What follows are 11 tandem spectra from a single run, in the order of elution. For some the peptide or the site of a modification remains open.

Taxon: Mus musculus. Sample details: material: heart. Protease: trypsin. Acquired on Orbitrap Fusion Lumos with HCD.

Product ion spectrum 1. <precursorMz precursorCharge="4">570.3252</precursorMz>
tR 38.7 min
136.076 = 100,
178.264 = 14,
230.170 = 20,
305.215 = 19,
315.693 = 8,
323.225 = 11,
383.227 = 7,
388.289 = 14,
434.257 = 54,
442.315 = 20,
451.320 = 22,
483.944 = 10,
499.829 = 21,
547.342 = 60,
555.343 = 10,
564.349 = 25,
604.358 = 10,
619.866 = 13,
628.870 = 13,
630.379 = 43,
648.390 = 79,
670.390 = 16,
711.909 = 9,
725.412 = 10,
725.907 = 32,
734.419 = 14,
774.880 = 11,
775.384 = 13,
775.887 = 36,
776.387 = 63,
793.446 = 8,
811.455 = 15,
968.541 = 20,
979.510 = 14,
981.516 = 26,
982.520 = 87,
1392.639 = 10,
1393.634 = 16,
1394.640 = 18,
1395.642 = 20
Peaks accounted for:
136.076 Y immonium
305.215 tag ion
434.257 b1
442.315 y2(2+)
451.320 y1
499.829 y3(2+)
547.342 b2
555.343 y4-H2O(2+)
564.349 y4(2+)
619.866 y5-H2O(2+)
628.870 y5(2+)
630.379 b3-H2O
648.390 b3
670.390 y6(2+)
725.412 y7-H2O(2+)
725.907 y7-NH3(2+)
734.419 y7(2+)
793.446 b4-H2O
811.455 b4
Proposed sequence: (tmtpro)-ELTYQT(-h2o)EEDK(tmtpro)K(tmtpro)
How sure: doubtful
Also possible: (tmtpro)-ELTYQTE(-h2o)EDK(tmtpro)K(tmtpro) (doubtful); (tmtpro)-ELTYQTEE(-h2o)DK(tmtpro)K(tmtpro) (doubtful)
These differ only in where the modification sits.
Organism: Mus musculus

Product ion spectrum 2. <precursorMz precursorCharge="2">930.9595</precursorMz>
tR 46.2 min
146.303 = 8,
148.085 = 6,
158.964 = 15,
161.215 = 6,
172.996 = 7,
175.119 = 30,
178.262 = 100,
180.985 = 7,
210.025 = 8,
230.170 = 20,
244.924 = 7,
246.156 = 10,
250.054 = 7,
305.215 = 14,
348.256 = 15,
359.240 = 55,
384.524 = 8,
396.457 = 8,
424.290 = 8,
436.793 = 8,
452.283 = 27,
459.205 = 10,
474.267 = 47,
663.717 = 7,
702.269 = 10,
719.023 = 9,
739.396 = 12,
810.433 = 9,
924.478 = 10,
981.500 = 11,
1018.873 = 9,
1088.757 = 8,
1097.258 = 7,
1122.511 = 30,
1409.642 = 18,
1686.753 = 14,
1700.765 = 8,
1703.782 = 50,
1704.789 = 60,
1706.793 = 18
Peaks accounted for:
175.119 y1
246.156 y2
305.215 tag ion
359.240 y3
424.290 a1
452.283 b1
474.267 y4
739.396 b4
810.433 b5
924.478 b6
981.500 b7
1122.511 y10
1409.642 y13
Proposed sequence: (tmtpro)-FASEANGYQDN(deam)IAR
How sure: confident
Chemical formula: C74[13C]7H122N20[15N]2O28 | Bond coverage: 9 of 13 | Organism: Mus musculus

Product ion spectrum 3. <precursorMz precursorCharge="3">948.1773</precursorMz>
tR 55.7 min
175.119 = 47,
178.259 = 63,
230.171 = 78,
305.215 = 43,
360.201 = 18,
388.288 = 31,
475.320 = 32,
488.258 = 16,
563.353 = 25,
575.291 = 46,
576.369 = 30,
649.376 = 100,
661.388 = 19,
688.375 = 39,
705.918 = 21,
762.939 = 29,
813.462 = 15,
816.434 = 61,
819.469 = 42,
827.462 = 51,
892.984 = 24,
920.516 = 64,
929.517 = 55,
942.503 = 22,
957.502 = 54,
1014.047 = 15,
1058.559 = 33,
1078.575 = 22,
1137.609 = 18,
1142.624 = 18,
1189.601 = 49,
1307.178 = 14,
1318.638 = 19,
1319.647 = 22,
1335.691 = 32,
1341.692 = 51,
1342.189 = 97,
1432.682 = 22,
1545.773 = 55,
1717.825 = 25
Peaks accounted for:
175.119 y1
305.215 tag ion
360.201 y3
488.258 y4
563.353 b4(2+)
575.291 y5
649.376 b6(2+)
688.375 y6
705.918 b7(2+)
762.939 b8(2+)
816.434 y7
827.462 b9(2+)
892.984 b10(2+)
929.517 y8
942.503 p-NH3(3+)
957.502 b11(2+)
1014.047 b12(2+)
1058.559 y9
1189.601 y10
1318.638 y11
1319.647 y11 13C
1432.682 y12
1545.773 y13
1717.825 y15
Proposed sequence: (tmtpro)-KK(tmtpro)MEGDLNEMEIQLSQANR
How sure: tentative
Also possible: K(tmtpro)K(tmtpro)MEGDLNEMEIQLSQANR (tentative)
These differ only in where the modification sits.

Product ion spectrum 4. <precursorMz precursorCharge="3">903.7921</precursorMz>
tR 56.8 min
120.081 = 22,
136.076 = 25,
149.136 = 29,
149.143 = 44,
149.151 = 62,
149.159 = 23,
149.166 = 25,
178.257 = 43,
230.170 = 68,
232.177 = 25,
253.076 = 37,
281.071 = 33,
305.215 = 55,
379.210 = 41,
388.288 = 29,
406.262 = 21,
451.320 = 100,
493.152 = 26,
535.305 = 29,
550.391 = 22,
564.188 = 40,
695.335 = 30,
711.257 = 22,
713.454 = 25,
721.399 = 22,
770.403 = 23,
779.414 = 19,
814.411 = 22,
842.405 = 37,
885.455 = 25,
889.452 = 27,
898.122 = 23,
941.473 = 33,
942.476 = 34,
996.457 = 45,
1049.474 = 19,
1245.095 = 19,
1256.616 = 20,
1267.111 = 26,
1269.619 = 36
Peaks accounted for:
120.081 F immonium
136.076 Y immonium
305.215 tag ion
406.262 b1
451.320 y1
535.305 b2
550.391 y2
695.335 b3
713.454 y3
721.399 y6(2+)
770.403 y7-NH3(2+)
814.411 a4
842.405 b4
898.122 p-NH3(3+)
941.473 b5
942.476 b5 13C
Proposed sequence: (tmtpro)-TEC(cam)FVPDDK(tmtpro)EEYVK(tmtpro) and a calcium ion in place of two protons (+37.947 Da), position not fixed by the fragments
How sure: fairly confident
Organism: Mus musculus

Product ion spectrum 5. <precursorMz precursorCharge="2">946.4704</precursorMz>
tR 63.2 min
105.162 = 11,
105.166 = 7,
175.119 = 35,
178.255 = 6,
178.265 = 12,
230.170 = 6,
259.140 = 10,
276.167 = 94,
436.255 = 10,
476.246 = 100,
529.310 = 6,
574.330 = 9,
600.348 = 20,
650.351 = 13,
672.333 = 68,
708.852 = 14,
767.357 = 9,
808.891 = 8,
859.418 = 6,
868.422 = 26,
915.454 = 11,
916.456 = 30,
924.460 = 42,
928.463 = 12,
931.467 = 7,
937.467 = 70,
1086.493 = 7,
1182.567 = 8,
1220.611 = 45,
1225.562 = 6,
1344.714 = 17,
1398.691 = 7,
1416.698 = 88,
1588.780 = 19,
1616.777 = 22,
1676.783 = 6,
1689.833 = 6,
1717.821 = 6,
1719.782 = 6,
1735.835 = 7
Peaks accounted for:
175.119 y1
259.140 y2-NH3
276.167 y2
436.255 b1
476.246 y4
672.333 b3
937.467 p-H2O(2+)
1220.611 y11
1398.691 b10-H2O
1416.698 b10
1588.780 a12
1616.777 b12
1689.833 a13
1717.821 b13
Proposed sequence: (tmtpro)-MVDSLQTSLDAETR, carrying a sodium ion in place of a proton (+21.982 Da) at an undetermined site
How sure: tentative

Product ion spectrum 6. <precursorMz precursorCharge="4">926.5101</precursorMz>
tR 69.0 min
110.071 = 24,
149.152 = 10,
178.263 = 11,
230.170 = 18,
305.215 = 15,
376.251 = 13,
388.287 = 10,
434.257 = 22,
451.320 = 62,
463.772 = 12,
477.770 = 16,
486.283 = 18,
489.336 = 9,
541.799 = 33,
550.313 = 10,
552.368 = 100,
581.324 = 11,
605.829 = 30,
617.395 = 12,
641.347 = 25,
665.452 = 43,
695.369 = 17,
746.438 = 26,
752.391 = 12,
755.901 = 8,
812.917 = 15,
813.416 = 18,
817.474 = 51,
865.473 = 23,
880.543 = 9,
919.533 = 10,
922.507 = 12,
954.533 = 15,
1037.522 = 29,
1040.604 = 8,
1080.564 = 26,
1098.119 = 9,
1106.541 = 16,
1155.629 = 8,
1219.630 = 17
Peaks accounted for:
110.071 H immonium
305.215 tag ion
376.251 b1
451.320 y1
477.770 b6(2+)
489.336 b2
541.799 b7(2+)
552.368 y2
605.829 b8(2+)
617.395 b3
641.347 b9(2+)
665.452 y3
746.438 b4
812.917 b12(2+)
813.416 b12(2+) 13C
817.474 b5
880.543 y5
919.533 y11(2+)
954.533 b6
Proposed sequence: (tmtpro)-ALQEAHQQALDDLQAEED(-h2o)K(tmtpro)VNTLTK(tmtpro)
How sure: tentative
Also possible: (tmtpro)-ALQEAHQQALDDLQAE(-h2o)EDK(tmtpro)VNTLTK(tmtpro) (doubtful); (tmtpro)-ALQEAHQQALDDLQAEE(-h2o)DK(tmtpro)VNTLTK(tmtpro) (doubtful)
These differ only in where the modification sits.

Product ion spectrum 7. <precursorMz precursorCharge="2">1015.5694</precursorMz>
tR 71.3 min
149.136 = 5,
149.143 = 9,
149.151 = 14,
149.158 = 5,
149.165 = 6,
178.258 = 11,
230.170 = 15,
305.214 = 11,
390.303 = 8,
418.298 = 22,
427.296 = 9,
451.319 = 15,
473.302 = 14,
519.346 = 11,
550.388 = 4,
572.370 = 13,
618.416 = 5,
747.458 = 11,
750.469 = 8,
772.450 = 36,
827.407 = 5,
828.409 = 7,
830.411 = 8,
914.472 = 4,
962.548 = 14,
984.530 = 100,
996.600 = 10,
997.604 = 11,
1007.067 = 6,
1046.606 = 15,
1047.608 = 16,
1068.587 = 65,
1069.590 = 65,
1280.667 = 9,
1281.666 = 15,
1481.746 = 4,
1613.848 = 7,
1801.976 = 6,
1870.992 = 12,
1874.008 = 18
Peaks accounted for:
305.214 tag ion
390.303 a1
418.298 b1
451.319 y1
519.346 b2
550.388 y2
618.416 b3
747.458 b4
750.469 y4
984.530 y6
1046.606 b7
1047.608 b7 13C
1280.667 b9
Proposed sequence: (tmtpro)-LTVELADPDAEVK(tmtpro), carrying a sodium ion in place of a proton (+21.982 Da) at an undetermined site
How sure: fairly confident
Organism: Mus musculus

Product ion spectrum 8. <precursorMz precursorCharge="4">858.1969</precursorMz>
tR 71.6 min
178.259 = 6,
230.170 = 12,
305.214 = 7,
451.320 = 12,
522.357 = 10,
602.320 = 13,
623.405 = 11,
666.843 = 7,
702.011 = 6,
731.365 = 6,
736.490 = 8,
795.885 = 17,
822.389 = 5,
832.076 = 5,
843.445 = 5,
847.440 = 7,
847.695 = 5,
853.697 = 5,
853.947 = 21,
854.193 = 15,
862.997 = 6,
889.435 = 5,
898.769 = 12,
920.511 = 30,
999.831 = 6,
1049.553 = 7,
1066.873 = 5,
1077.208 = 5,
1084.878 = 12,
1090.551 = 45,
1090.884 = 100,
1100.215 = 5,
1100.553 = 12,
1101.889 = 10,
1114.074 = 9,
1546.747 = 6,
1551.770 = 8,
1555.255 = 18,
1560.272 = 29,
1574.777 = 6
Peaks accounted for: none made
Proposed sequence: no reliable match

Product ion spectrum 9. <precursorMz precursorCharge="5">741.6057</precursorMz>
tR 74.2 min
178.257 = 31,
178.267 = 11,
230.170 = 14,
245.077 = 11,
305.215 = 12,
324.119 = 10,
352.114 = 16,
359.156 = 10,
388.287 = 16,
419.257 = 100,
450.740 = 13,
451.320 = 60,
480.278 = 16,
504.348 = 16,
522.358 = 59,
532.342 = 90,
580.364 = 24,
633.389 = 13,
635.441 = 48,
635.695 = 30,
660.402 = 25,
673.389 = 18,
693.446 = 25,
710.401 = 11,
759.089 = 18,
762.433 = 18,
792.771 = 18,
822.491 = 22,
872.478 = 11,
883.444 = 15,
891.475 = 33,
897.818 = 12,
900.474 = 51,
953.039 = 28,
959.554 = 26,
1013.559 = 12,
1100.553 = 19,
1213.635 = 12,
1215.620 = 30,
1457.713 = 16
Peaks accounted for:
305.215 tag ion
359.156 TEQ internal
419.257 b1
451.320 y1
480.278 y5(2+)
504.348 a2
532.342 b2
580.364 y2
635.695 y12(3+)
660.402 b3
673.389 y13(3+)
693.446 y3
759.089 y15(3+)
792.771 y16(3+)
822.491 y4
872.478 a5
883.444 b5-NH3
897.818 y19(3+)
900.474 b5
953.039 y12(2+)
959.554 y5
1013.559 b6
1215.620 b8
Proposed sequence: (tmtpro)-NLQE(-h2o)EISDLTEQLGEGGK(tmtpro)NVHELEK(tmtpro)
How sure: tentative
Also possible: (tmtpro)-NLQEE(-h2o)ISDLTEQLGEGGK(tmtpro)NVHELEK(tmtpro) (tentative)
These differ only in where the modification sits.
Organism: Mus musculus

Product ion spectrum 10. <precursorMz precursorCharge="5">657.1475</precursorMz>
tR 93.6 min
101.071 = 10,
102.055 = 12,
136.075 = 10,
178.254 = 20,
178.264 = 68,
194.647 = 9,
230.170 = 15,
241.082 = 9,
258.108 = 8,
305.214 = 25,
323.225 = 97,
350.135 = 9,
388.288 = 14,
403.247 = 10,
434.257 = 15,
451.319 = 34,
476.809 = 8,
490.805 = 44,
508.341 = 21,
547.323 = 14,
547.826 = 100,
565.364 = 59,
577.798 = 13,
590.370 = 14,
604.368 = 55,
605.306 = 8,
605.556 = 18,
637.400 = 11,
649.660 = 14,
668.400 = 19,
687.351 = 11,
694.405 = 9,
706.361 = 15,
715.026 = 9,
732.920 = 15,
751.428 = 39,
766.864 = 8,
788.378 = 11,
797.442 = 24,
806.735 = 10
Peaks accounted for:
101.071 Q immonium
102.055 E immonium
258.108 QE internal
305.214 tag ion
434.257 b1
451.319 y1
490.805 b3(2+)
508.341 y2
547.826 b4(2+)
565.364 y3
604.368 b5(2+)
668.400 b6(2+)
687.351 y10(2+)
694.405 y4
732.920 b7(2+)
751.428 y5
788.378 y12(2+)
797.442 b8(2+)
Proposed sequence: (tmtpro)-ENK(tmtpro)NLQEEISDLTEQLGEGGK(tmtpro) and a calcium ion in place of two protons (+37.947 Da), position not fixed by the fragments
How sure: fairly confident
Organism: Mus musculus

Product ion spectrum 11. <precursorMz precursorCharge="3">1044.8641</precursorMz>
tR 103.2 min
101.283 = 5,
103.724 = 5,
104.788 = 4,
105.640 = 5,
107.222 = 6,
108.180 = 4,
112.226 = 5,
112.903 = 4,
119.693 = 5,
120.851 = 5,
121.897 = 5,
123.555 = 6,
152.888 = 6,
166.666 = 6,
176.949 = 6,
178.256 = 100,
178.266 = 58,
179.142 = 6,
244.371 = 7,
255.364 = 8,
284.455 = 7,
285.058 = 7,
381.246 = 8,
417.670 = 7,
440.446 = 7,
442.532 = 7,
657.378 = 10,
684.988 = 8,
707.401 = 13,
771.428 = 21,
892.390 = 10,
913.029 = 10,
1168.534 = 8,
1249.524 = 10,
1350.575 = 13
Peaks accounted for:
707.401 b7(2+)
771.428 b8(2+)
892.390 y7
1249.524 y10
1350.575 y11
Proposed sequence: (tmtpro)-K(tmtpro)MESDLTQLQTEVEEAVQ(deam)EC(cam)R
How sure: leaning